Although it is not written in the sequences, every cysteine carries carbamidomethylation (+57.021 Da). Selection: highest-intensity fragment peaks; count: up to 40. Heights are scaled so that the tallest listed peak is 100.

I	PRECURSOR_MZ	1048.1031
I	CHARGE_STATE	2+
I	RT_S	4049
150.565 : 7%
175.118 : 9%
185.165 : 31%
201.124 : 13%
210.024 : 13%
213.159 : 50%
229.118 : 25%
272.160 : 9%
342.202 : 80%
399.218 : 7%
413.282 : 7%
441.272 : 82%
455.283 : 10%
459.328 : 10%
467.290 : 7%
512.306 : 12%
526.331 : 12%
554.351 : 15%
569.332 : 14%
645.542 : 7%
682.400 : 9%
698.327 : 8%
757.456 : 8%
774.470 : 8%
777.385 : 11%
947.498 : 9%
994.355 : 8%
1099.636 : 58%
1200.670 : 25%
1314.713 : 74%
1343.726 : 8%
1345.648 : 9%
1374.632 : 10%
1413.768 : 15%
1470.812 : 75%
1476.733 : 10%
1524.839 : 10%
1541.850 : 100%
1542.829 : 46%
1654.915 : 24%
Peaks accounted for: y4 at 459.328 | y7 at 774.470 | y10 at 1099.636 | y11 at 1200.670 | y12 at 1314.713 | y13 at 1413.768 | y14 at 1470.812 | y15 at 1541.850 | y16 at 1654.915 | b2 at 213.159 | b3 at 342.202 | b4 at 441.272 | b5 at 554.351 | b7 at 682.400 | y7-17 at 757.456 | y15-17 at 1524.839 | a2 at 185.165 | int TV at 201.124 | int VE at 229.118
Assignment: LVEVIAGVNTPVETVDAIKK, high, 99%
Modifications: none | Elemental formula: C94H163N23O30 | Calculated monoisotopic mass: 2094.1936 Da

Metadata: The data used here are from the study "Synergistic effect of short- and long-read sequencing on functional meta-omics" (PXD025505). Sample details: organism: human gut metagenome; material: feces; clinical group: healthy; extract: protein fraction from sequential DNA/RNA/protein extraction, in-gel tryptic digest. The digestion used trypsin. Measurements were performed with Q Exactive HF as the instrument.